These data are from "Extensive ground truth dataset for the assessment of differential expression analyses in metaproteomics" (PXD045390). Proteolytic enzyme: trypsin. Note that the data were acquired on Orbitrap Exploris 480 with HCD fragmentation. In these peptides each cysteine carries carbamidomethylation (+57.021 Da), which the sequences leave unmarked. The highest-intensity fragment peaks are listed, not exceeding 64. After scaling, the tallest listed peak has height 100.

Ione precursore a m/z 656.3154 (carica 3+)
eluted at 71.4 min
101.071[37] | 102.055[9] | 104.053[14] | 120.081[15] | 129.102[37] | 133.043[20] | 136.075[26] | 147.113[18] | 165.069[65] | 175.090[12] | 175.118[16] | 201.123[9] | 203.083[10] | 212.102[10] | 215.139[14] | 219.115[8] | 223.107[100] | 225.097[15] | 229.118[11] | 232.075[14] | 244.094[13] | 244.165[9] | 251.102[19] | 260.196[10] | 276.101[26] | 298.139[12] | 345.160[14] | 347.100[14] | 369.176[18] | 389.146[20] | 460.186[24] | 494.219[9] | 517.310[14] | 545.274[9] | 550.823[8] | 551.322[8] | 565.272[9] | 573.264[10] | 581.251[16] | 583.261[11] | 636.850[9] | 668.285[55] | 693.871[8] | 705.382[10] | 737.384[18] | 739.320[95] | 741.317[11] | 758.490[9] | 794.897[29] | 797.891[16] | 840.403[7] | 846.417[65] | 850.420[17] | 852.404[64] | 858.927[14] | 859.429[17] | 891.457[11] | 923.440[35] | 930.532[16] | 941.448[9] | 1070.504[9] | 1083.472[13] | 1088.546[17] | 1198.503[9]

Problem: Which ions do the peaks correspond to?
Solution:
175.118: y1
517.310: y5
758.490: y7
930.532: y9
550.823: y11(2+)
636.850: y13(2+)
693.871: y14(2+)
737.384: y15(2+)
794.897: y16(2+)
858.927: y17(2+)
251.102: b2
850.420: y17-NH3(2+)
223.107: a2
101.071: imm. Q
136.075: imm. Y
551.322: y11(2+)+i
859.429: y17(2+)+i

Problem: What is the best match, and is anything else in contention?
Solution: SYQDSNGDGIGDLKGITAR, 0.90

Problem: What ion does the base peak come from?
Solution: Assignment for m/z 223.107: a2, i.e. the first 2 residues (SY), charge 1+, minus CO.

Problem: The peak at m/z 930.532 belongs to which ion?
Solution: Assignment for m/z 930.532: y9, i.e. the last 9 residues (GDLKGITAR), charge 1+.

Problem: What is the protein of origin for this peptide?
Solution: Alpha-glucosidase (aglA1, Q1MLB1, Rhizobium johnstonii), residues 28 to 46 (other genes whose proteins hold it: 18).

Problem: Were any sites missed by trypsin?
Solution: 1 missed, following K14.